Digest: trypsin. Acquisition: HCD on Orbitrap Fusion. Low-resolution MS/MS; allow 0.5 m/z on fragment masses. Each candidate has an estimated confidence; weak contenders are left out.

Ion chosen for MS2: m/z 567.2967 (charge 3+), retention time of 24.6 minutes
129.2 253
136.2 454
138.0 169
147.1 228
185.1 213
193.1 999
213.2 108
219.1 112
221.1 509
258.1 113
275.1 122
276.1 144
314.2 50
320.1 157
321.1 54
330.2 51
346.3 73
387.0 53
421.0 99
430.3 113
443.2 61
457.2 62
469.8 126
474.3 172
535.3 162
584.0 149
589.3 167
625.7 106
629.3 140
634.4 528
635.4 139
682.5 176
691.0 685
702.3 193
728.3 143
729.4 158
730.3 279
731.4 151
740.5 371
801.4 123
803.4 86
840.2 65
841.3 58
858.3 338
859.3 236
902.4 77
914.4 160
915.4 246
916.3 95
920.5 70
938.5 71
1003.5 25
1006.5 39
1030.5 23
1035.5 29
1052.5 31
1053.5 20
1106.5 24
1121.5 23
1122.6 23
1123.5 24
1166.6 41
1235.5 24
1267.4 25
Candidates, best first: {"GYVLTNNHVIN(deam)QAQK": "fairly high, 95%"}
Molecular formula: C74H118N22O24
Monoisotopic mass: 1698.8689 Da
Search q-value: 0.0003
Interpreted peaks: 147.1 is y1; 275.1 is y2; 138.0 is y2++; 346.3 is y3; 474.3 is y4; 589.3 is y5; 702.3 is y6; 801.4 is y7; 938.5 is y8; 469.8 is y8++; 1052.5 is y9; 1166.6 is y10; 584.0 is y10++; 634.4 is y11++; 691.0 is y12++; 740.5 is y13++; 221.1 is b2; 320.1 is b3; 258.1 is y2-NH3; 457.2 is y4-NH3; 1035.5 is y9-NH3; 193.1 is a2; 136.2 is immonium Y; 1053.5 is y9 M+1